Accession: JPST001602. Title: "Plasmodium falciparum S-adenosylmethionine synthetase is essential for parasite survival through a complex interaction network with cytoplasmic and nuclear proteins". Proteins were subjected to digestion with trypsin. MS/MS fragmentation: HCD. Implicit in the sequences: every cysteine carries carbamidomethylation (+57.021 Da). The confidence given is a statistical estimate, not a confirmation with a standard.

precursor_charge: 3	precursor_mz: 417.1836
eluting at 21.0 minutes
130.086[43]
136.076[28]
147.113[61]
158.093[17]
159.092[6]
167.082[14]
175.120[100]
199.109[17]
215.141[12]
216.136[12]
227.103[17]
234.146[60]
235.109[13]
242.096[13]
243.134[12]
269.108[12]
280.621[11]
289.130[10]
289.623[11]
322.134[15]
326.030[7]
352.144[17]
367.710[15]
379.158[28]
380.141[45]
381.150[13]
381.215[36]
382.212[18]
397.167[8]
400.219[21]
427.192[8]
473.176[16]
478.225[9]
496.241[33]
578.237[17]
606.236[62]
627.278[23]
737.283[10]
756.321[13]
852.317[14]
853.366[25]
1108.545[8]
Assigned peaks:
130.086 → y_1-17
147.113 → y_1
199.109 → internal-PE-28
216.136 → y_2-18
227.103 → internal-PE
234.146 → y_2
235.109 → internal-FS
242.096 → b_2-18
269.108 → internal-MH
379.158 → b_3-18
380.141 → b_3-17
381.215 → y_3
397.167 → b_3
427.192 → y_7^2
478.225 → y_4-18
496.241 → y_4
606.236 → b_5-17
627.278 → y_5
737.283 → b_6-17
756.321 → y_6
852.317 → b_7-17
853.366 → y_7
Plausible peptides:
* QMHPEMDFSK [99%]
Elemental formula: C53H80N14O17S2
Matched intensity: 60%
Precursor neutral mass: 1248.529 Da